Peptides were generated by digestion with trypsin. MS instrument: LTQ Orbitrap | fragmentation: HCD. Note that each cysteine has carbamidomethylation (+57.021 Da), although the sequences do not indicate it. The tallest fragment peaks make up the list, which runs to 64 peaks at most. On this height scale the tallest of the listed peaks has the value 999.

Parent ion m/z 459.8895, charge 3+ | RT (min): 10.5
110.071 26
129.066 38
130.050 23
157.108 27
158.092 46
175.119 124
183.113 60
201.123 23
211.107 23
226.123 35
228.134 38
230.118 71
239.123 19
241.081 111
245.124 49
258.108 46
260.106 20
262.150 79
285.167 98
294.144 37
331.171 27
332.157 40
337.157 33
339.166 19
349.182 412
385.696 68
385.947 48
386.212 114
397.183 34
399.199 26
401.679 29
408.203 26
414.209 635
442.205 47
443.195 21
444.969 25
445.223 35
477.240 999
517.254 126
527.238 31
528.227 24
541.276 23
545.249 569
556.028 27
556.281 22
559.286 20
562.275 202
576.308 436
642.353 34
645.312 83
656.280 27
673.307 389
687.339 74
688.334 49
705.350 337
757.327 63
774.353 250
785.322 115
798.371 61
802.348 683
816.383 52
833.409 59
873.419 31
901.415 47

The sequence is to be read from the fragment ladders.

A precursor at m/z 459.8895 with charge 3+ means a neutral mass of 1376.647 Da.

In the y series, reading runs from the C-terminus and begins at water plus a proton (19.018):
y1 175.119: +156.101 = R
y2 262.150: +87.031 = S
y3 349.182: +87.032 = S
y4 477.240: +128.058 = Q
y5 576.308: +99.068 = V
y6 705.350: +129.042 = E
y7 833.409: +128.059 = Q
Spacing between the final y ion and MH+: 544.24 = an unread stretch

Reading from the N-terminal end, the b series starts at a proton (1.007):
b2 285.167: +284.160 = a mass that would fit Q + R
b3 414.209: +129.042 = E
b4 545.249: +131.040 = M
b5 673.307: +128.058 = Q
b6 802.348: +129.041 = E
b7 901.415: +99.067 = V

Together the steps give <gap 284.160>EMQEVQSSR, with each open stretch written as its mass.

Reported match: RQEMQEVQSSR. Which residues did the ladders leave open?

The gap of 284.160 is RQ, calculated 284.160.
Calculated mass 1376.647 Da; observed 1376.647 Da.

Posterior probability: 0.99
Ion assignments:
175.12  y1 +R
262.15  y2 +S
349.18  y3 +S
477.24  y4 +Q
239.12  y4++
576.31  y5 +V
705.35  y6 +E
833.41  y7 +Q
285.17  b2 +RQ
414.21  b3 +E
545.25  b4 +M
673.31  b5 +Q
337.16  b5++
802.35  b6 +E
401.68  b6++
901.42  b7 +V
157.11  y1-H2O
158.09  y1-NH3
245.12  y2-NH3
331.17  y3-H2O
332.16  y3-NH3
230.12  y4-H2O++
559.29  y5-NH3
687.34  y6-H2O
816.38  y7-NH3
408.20  y7-H2O++
397.18  b3-NH3
527.24  b4-H2O
528.23  b4-NH3
656.28  b5-NH3
785.32  b6-NH3
442.21  b7-H2O++
386.21  a3
517.25  a4
645.31  a5
774.35  a6
873.42  a7
228.13  int(VQ)
258.11  int(QE)
260.11  int(MQ)